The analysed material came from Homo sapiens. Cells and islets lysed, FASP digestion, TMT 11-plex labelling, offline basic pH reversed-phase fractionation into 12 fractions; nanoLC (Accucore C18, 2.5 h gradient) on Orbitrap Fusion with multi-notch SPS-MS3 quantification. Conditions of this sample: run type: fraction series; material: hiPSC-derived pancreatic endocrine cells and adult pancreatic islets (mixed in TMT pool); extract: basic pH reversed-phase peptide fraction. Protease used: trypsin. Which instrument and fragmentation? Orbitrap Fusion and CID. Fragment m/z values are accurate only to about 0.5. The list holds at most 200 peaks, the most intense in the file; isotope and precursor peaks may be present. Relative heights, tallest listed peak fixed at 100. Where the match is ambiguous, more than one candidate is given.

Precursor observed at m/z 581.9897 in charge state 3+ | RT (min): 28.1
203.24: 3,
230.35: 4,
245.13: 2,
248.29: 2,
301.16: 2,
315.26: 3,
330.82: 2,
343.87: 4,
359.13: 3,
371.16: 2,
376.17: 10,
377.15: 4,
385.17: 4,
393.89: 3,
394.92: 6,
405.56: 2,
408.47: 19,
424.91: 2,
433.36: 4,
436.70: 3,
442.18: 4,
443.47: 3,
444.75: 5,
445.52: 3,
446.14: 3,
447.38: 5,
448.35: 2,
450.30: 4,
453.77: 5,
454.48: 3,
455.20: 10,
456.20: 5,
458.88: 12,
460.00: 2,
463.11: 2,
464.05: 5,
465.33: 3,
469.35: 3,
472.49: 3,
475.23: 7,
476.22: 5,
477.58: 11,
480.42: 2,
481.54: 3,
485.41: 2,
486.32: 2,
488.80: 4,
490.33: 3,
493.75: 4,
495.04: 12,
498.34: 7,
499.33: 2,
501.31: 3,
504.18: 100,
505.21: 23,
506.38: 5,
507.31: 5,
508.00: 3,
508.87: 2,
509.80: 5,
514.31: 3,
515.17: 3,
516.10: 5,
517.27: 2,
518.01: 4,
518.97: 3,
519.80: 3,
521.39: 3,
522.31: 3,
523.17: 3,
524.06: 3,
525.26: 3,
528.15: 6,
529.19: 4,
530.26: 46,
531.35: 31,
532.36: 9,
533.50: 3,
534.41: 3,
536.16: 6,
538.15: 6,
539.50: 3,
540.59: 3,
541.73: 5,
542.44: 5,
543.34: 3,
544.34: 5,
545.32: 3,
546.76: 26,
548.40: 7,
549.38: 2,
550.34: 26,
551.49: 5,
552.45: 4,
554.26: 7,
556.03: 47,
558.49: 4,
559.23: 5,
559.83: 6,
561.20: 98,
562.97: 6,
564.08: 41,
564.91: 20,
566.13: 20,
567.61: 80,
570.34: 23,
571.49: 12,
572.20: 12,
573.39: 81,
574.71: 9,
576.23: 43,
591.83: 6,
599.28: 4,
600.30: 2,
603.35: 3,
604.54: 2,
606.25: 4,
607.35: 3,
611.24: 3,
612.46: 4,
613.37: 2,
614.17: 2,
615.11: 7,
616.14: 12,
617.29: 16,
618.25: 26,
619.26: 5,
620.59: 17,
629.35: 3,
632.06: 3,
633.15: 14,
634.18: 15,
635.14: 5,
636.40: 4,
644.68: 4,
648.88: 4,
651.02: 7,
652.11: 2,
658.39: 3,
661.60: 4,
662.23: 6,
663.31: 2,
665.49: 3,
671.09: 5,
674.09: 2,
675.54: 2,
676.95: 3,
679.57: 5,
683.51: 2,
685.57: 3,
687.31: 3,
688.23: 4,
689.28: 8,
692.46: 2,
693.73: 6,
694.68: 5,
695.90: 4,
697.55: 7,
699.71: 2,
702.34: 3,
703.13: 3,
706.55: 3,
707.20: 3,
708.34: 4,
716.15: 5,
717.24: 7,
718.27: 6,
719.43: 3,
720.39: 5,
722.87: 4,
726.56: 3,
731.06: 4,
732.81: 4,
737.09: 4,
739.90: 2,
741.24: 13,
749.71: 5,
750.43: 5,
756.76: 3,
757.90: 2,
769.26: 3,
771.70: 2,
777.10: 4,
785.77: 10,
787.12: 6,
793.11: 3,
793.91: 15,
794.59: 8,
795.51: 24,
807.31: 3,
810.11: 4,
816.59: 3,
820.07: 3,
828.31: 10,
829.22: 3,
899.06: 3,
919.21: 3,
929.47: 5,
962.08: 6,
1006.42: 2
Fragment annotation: 618.25 -> y6, 828.31 -> y8 +PL, 530.26 -> y10^2 +ET, 629.35 -> b3 +(tmt)-NRE, 408.47 -> b5^2 +GE, 458.88 -> b6^2 +T, 564.08 -> b8^2 +PL, 620.59 -> b9^2 +L, 785.77 -> b13^2, 576.23 -> p-H2O^3, 619.26 -> y6 iso1, 829.22 -> y8 iso1
Proposed peptides: {"(tmt)-NREGETPLLTASAR": "high"}
Modified residues: a TMT 6/10/11-plex tag on the N-terminus
Protein match: Death-associated protein kinase 1 (DAPK1, P53355)
Residues: 508-521